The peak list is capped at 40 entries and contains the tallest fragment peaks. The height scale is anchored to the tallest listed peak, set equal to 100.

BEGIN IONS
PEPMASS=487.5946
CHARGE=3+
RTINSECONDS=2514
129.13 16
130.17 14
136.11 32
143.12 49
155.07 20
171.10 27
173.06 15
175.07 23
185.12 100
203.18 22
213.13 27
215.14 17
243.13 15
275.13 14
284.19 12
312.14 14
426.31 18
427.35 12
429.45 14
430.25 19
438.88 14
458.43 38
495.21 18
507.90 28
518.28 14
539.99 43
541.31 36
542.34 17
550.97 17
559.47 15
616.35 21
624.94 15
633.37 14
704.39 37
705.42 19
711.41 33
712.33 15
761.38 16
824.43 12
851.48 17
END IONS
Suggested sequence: VIAVYGM[Oxidation]GITQHR, probability 0.99
Molecular formula: C64H105N19O18S | Calculated mass: 1459.7606 Da | Precursor error: +1.0 ppm | Matched intensity: 44% | Cleavages seen: 8 of 12 | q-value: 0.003 | Order not fixed by the main ion series: V1-I2, G6-M7, G8-I9, T10-Q11
Marked peaks: imm(Y) 136.11, y_1 175.07, a_2 185.12, b_2 213.13, b_3 284.19, y_2 312.14, y_8^2 458.43, y_9^2 539.99, y_4 541.31, y_4+i 542.34, y_11^2 624.94, y_6 711.41, y_6+i 712.33

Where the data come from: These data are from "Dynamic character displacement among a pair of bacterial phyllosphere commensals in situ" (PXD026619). Species listed for the study: Rhizobium sp. Leaf68 and Sphingomonas sp. Leaf257. The sample was digested using trypsin. The measurements used Orbitrap Fusion as the mass spectrometer and HCD for fragmentation. Fragment m/z values are accurate only to about 0.5.